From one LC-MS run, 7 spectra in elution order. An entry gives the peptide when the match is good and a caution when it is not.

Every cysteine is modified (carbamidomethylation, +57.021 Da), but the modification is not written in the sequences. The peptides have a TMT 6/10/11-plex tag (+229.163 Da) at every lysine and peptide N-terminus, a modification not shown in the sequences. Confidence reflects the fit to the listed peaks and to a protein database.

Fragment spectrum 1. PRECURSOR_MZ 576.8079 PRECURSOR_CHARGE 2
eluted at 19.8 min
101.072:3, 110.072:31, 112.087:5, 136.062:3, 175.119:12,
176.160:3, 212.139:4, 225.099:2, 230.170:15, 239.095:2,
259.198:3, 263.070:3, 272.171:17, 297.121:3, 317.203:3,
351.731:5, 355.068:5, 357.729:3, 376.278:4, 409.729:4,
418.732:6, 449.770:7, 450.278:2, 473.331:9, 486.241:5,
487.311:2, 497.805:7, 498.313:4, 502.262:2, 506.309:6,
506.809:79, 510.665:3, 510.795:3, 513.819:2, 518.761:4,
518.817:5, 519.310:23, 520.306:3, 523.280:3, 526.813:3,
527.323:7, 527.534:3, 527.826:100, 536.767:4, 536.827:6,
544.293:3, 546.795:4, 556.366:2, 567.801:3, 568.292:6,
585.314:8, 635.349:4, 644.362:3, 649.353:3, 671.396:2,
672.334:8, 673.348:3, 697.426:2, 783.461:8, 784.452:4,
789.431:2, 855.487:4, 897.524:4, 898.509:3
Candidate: SVAARS[+79.9663]PR - firm
Backbone bonds with an ion: 5 of 7; Organism: Mus musculus
Identified fragments:
| m/z | ion |
|---|---|
| 527.826 | p-H3PO4++ |
| 272.171 | y2 |
| 230.170 | intact tag |
| 175.119 | y1 |
| 783.461 | b6-H3PO4 |
| 568.292 | p-NH3++ |
| 112.087 | immonium R-NH3 |
| 317.203 | b1 |
| 357.729 | b5++ |
| 567.801 | p-H2O++ |
| 697.426 | b5-NH3 |
| 487.311 | b3 |

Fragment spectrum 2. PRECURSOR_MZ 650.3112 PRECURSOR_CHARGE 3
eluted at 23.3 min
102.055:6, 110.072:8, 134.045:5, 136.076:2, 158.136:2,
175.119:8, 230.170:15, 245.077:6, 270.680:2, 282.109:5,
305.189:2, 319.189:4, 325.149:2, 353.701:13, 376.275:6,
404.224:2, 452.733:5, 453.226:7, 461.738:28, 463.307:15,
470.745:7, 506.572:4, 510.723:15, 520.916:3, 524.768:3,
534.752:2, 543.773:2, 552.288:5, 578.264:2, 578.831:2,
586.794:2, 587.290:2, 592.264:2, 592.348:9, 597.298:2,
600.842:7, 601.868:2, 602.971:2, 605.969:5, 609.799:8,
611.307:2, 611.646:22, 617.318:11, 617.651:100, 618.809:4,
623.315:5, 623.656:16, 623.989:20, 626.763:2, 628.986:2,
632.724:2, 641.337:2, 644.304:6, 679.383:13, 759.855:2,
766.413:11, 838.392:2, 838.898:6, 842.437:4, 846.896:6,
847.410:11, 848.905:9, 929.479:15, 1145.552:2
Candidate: HRNS[+79.9663]TDYSSESK - firm
Backbone bonds with an ion: 8 of 11; Organism: Mus musculus
Identified fragments:
| m/z | ion |
|---|---|
| 617.651 | p-H3PO4+++ |
| 461.738 | b6-H3PO4++ |
| 929.479 | y6 |
| 463.307 | y2 |
| 230.170 | intact tag |
| 510.723 | b6++ |
| 353.701 | b4-H3PO4++ |
| 679.383 | y4 |
| 766.413 | y5 |
| 592.348 | y3 |
| 110.072 | immonium H |
| 102.055 | immonium E |
| 644.304 | p-H2O+++ |
| 376.275 | y1 |
| 319.189 | b3++ |
| 626.763 | b8-H2O++ |
| 587.290 | b8-H3PO4++ 13C |
| 592.264 | b7++ |
| 586.794 | b8-H3PO4++ |
| 404.224 | b5-H3PO4++ |
| 1145.552 | y8 |
| 136.076 | immonium Y |

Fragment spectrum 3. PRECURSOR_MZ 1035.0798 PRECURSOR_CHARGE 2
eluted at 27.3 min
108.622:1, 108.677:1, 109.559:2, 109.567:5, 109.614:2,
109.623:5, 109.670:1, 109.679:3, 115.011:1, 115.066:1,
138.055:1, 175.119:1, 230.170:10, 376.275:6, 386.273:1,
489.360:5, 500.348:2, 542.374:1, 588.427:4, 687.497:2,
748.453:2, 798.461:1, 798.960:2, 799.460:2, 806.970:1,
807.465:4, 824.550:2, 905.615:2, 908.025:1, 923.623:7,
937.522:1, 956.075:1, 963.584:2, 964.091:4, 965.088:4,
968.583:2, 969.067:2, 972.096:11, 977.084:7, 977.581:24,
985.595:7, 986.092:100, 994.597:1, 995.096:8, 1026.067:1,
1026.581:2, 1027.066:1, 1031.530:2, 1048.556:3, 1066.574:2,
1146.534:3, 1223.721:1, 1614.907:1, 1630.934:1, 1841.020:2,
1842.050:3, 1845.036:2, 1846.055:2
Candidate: RRHS[+79.9663]GQDVHVVLK - firm
Backbone bonds with an ion: 9 of 12; Organism: Mus musculus
Identified fragments:
| m/z | ion |
|---|---|
| 986.092 | p-H3PO4++ |
| 230.170 | intact tag |
| 923.623 | y6 |
| 376.275 | y1 |
| 489.360 | y2 |
| 588.427 | y3 |
| 1048.556 | b7-H3PO4 |
| 1146.534 | b7 |
| 748.453 | b4-H3PO4 |
| 799.460 | b12-H3PO4++ 13C2 |
| 824.550 | y5 |
| 798.960 | b12-H3PO4++ 13C |
| 687.497 | y4 |
| 1223.721 | y9 |
| 798.461 | b12-H3PO4++ |
| 1026.067 | p-H2O++ |
| 386.273 | b1 |
| 542.374 | b2 |

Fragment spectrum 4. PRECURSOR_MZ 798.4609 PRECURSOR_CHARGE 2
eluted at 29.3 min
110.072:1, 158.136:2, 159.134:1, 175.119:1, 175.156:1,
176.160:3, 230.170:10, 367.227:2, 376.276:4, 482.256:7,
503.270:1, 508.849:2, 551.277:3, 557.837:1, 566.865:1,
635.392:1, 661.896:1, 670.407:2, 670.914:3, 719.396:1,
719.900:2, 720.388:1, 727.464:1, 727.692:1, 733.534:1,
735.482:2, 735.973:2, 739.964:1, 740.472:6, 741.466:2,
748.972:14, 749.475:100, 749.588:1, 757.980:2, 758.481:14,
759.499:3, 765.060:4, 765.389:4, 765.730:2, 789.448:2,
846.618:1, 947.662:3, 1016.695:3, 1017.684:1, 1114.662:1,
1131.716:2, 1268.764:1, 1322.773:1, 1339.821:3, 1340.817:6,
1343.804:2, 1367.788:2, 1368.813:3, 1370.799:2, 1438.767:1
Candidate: HDS[+79.9663]TLKK - firm
Backbone bonds with an ion: 6 of 6; Organism: Mus musculus
Identified fragments:
| m/z | ion |
|---|---|
| 749.475 | p-H3PO4++ |
| 230.170 | intact tag |
| 482.256 | b2 |
| 376.276 | y1 |
| 947.662 | y4 |
| 551.277 | b3-H3PO4 |
| 1016.695 | y5-H3PO4 |
| 367.227 | b1 |
| 508.849 | y5-H3PO4++ |
| 1131.716 | y6-H3PO4 |
| 789.448 | p-H2O++ |
| 557.837 | y5++ |
| 1114.662 | y5 |
| 733.534 | y2 |
| 846.618 | y3 |
| 110.072 | immonium H |

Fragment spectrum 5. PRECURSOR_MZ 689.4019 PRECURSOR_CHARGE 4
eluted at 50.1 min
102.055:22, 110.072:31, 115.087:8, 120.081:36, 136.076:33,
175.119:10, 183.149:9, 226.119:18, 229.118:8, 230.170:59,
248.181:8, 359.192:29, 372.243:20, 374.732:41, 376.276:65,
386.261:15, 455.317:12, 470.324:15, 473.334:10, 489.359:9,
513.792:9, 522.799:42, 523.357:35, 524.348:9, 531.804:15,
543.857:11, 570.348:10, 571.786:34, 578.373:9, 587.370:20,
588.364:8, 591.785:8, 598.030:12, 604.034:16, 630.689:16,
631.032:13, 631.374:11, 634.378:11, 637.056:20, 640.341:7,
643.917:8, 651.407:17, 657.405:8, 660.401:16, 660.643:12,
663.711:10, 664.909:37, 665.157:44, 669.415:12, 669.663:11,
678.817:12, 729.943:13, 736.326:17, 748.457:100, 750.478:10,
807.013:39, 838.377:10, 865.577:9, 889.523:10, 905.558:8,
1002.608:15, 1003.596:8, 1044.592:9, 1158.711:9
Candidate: KSS[+79.9663]WDPKPITVPQFK - fair; else KS[+79.9663]SWDPKPITVPQFK - speculative
Organism: Mus musculus
Identified fragments (first sequence):
| m/z | ion |
|---|---|
| 748.457 | y4 |
| 376.276 | y1 |
| 230.170 | intact tag |
| 665.157 | p-H3PO4++++ 13C |
| 522.799 | b5-H3PO4++ |
| 374.732 | y4++ |
| 807.013 | y10++ |
| 664.909 | p-H3PO4++++ |
| 120.081 | immonium F |
| 571.786 | b5++ |
| 372.243 | b3-H3PO4++ |
| 651.407 | y3 |
| 634.378 | y3-NH3 |
| 570.348 | internal DPK |
| 1044.592 | b5-H3PO4 |
| 865.577 | internal PKPITV |
| 1158.711 | y8 |

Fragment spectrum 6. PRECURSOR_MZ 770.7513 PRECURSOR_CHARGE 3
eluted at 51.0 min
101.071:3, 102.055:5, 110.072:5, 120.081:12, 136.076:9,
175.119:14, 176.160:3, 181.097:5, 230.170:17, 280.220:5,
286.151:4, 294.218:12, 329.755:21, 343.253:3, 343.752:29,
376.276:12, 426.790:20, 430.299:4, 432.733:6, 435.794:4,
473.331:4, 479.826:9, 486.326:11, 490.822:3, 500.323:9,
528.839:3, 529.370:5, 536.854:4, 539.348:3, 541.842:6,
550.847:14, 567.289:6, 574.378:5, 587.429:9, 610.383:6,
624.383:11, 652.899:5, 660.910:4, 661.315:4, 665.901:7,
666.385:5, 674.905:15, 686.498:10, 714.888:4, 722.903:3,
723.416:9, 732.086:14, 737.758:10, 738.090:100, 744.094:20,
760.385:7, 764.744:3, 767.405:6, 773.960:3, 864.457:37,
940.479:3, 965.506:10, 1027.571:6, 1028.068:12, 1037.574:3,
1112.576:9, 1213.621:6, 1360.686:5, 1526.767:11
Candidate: KVPS[+79.9663]FTFTPTVTYQR - firm
Backbone bonds with an ion: 10 of 14; Organism: Mus musculus
Identified fragments:
| m/z | ion |
|---|---|
| 738.090 | p-H3PO4+++ |
| 864.457 | y7 |
| 343.752 | b2++ |
| 426.790 | b4-H3PO4++ |
| 230.170 | intact tag |
| 674.905 | b8-H3PO4++ |
| 175.119 | y1 |
| 550.847 | b6-H3PO4++ |
| 294.218 | b1++ |
| 120.081 | immonium F |
| 1526.767 | y13-H3PO4 |
| 624.383 | b7-H3PO4++ |
| 965.506 | y8 |
| 686.498 | b2 |
| 136.076 | immonium Y |
| 500.323 | b5-H3PO4++ |
| 587.429 | b1 |
| 1112.576 | y9 |
| 1213.621 | y10 |
| 432.733 | y7++ |
| 567.289 | y4 |
| 767.405 | y6 |
| 1360.686 | y11 |
| 286.151 | y2-NH3 |
| 714.888 | b8-H2O++ |
| 764.744 | p-H2O+++ |
| 101.071 | immonium Q |
| 773.960 | b10-H3PO4++ |

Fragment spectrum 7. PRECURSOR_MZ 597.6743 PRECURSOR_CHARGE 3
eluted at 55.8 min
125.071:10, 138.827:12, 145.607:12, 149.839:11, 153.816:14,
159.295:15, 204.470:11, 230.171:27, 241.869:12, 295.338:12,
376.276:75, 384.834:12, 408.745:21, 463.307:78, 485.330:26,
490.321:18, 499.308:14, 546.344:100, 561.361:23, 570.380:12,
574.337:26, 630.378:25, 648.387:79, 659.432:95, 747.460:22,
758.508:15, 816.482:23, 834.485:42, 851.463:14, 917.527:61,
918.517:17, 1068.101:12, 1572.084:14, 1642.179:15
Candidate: FLASVSTVLT[+79.9663]SK - good
Backbone bonds with an ion: 7 of 11
Identified fragments:
| m/z | ion |
|---|---|
| 546.344 | y3-H3PO4 |
| 659.432 | y4-H3PO4 |
| 648.387 | b4 |
| 463.307 | y2 |
| 376.276 | y1 |
| 917.527 | b7-H2O |
| 834.485 | b6 |
| 230.171 | intact tag |
| 630.378 | b4-H2O |
| 816.482 | b6-H2O |
| 561.361 | b3 |
| 747.460 | b5 |
| 490.321 | b2 |

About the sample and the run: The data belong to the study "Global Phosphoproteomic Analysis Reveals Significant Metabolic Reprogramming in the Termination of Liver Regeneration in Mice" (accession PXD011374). Organism(s): Mus musculus. Liver lysed in 8 M urea, reduced, alkylated and trypsin-digested. Peptides TMT-labelled and pooled, fractionated by high-pH reverse-phase HPLC into 12 fractions, IMAC phosphopeptide enrichment, then LC-MS/MS on a Q Exactive Plus. Sample conditions: material: liver; extract: phosphopeptides (IMAC enrichment). Digestion protease: trypsin. MS instrument: Q Exactive Plus | fragmentation: HCD.